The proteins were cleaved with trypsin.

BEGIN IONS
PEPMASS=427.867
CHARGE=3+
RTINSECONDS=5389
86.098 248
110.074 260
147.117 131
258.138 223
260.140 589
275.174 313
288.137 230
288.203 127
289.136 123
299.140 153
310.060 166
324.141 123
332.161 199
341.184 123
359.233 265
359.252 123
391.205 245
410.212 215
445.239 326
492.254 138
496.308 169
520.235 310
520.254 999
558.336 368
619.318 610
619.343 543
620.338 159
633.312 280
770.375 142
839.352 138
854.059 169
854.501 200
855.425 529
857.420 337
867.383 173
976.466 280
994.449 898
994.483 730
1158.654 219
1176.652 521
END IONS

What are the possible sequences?
- TWHSNC(+57.02)HALR, probability 0.98

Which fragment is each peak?
994.449 is y8, 260.140 is a2, 857.420 is y7, 976.466 is y8-H2O, 359.233 is y3, 110.074 is imm. H, 86.098 is imm. L/I, 288.137 is b2, 332.161 is y8+++, 496.308 is y4, 770.375 is y6, 288.203 is y2